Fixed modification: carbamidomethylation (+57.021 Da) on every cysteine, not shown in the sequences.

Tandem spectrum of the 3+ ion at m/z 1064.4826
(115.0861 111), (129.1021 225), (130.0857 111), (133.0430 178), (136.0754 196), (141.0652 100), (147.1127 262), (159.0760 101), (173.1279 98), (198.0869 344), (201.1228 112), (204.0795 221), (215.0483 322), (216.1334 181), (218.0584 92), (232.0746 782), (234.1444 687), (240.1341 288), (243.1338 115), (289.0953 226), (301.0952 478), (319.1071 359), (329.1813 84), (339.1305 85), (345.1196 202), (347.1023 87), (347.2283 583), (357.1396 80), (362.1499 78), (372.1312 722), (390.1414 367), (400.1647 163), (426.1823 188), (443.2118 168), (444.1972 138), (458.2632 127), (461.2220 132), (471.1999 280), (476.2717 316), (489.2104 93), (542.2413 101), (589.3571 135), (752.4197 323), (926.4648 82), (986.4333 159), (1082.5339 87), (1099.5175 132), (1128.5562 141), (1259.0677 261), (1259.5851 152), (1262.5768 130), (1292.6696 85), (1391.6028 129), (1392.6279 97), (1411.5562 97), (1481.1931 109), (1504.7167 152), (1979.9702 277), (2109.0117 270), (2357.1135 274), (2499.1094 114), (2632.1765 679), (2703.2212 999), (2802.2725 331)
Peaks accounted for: 129.1021 (y1-H2O), 130.0857 (y1-NH3), 133.0430 (imm C(cam)), 136.0754 (imm Y), 141.0652 (GT-H2O internal), 147.1127 (y1), 159.0760 (GT internal), 173.1279 (TV-CO internal), 201.1228 (TV internal), 204.0795 (a2), 216.1334 (y2-H2O), 218.0584 (CG internal), 232.0746 (b2), 234.1444 (y2), 243.1338 (EL internal), 289.0953 (b3), 301.0952 (CGT-H2O internal), 319.1071 (CGT internal), 329.1813 (GTVA internal), 347.1023 (ADC internal), 347.2283 (y3), 362.1499 (a4), 372.1312 (b4-H2O), 390.1414 (b4), 458.2632 (y4-H2O), 471.1999 (b5-H2O), 476.2717 (y4), 489.2104 (b5), 542.2413 (b6-H2O), 589.3571 (y5), 752.4197 (y6), 1082.5339 (y10), 1128.5562 (y19++), 1259.0677 (y21++), 1292.6696 (y12), 1392.6279 (y24-H2O++), 1979.9702 (y17), 2109.0117 (y18), 2357.1135 (y20), 2632.1765 (y22), 2703.2212 (y23), 2802.2725 (y24)
Best hit: ACGTVADCTFEELCERPLGASDYLELSK
Probability: 0.99
Other candidates: none
Molecular formula: C134H211N35O49S3
Calculated mass: 3190.4257 Da
Mass error: +0.1 ppm
Backbone bonds with an ion: 18 of 27
Residues the ladder does not order: A1-C2, E12-R16, P17-L18, G19-D22

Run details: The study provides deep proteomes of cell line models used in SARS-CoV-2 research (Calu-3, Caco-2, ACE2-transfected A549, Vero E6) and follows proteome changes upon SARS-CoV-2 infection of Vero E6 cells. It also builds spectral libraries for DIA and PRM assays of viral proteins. The sample: material: cells. The protease used was trypsin. Source instrument: Orbitrap Fusion Lumos.